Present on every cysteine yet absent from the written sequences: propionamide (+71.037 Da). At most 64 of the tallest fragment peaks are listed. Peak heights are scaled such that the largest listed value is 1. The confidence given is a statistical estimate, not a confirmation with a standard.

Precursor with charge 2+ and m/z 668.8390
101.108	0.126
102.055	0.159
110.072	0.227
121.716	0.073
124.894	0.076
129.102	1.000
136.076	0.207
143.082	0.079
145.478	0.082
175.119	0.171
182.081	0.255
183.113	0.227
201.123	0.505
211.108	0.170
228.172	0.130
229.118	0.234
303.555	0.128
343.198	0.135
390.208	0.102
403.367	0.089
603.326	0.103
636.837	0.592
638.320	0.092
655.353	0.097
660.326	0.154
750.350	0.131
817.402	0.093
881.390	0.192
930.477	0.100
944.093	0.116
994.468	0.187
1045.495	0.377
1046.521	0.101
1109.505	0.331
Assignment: KVDLMM[+15.9949]NVNTR (0.90); or KVDLM[+15.9949]MNVNTR (0.05)
Calculated mass: 1335.6639 Da | Precursor mass error: -0.3 ppm | Intensity explained: 37% | Bonds covered: 7 of 10 | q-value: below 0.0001 | Protein's organism: Bos taurus | Observed mass: 1335.663 Da | Order not shown by the fragments: K1-V2, N7-V8, N9-T10
Peaks accounted for, taking the likeliest candidate: 175.119 y1; 390.208 y3; 603.326 y5; 750.350 y6; 881.390 y7; 994.468 y8; 1109.505 y9; 228.172 b2; 343.198 b3; 817.402 y7-CH4SO; 930.477 y8-CH4SO; 101.108 a1; 636.837 p-CH4SO 2+; 660.326 p-NH3 2+

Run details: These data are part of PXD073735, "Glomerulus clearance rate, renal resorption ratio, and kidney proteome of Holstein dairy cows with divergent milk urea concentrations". Species of origin: Bos taurus. Enzymatic digestion was performed using trypsin. Instrument of acquisition: Q Exactive HF.